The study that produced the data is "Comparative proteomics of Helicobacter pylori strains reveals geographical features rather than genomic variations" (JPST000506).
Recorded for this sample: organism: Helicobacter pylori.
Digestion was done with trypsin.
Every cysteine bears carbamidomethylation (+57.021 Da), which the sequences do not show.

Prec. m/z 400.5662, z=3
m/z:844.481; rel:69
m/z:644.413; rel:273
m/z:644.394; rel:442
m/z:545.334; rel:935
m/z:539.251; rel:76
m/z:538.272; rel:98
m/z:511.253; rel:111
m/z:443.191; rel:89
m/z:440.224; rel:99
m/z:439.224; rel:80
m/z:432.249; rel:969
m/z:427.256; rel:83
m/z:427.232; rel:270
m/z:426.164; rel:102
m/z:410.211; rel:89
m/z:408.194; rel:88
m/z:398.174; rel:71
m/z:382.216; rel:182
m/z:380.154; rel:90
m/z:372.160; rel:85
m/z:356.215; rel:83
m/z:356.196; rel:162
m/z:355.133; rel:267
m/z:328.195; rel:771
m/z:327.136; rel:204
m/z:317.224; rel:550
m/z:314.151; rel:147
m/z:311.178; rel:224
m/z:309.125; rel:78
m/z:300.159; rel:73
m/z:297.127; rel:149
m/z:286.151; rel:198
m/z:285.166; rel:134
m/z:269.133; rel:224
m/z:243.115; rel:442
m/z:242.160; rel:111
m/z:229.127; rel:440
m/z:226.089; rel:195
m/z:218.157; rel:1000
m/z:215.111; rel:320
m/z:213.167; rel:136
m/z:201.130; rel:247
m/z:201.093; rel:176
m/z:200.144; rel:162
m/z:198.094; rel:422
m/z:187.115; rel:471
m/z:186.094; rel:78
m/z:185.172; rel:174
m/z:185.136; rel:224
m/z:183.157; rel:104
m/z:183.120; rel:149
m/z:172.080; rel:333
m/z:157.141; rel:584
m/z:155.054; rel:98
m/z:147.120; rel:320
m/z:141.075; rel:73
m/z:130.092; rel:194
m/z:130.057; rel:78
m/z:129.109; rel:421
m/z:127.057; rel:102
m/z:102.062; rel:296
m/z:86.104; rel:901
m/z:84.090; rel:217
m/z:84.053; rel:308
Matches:
1. AIGNAEVIDVAK, 0.99
Modified residues: none
Molecular formula: C52H90N14O18
Precursor error: +17.5 ppm
Bonds covered: 6 of 11
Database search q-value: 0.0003
Protein: Flavodoxin (fldA, Q9ZK53)
Location: 25-36
Neutral mass: 1198.677 Da
Order taken from the database: A1-N4, V10-K12
Ion assignments:
mz,ion
300.159,internal AEV
317.224,y3
356.196,b4
410.211,b5-NH3
427.232,b5
427.256,internal VIDV
432.249,y4
538.272,b6-H2O
539.251,b6-NH3
545.334,y5
644.394,y6
844.481,y8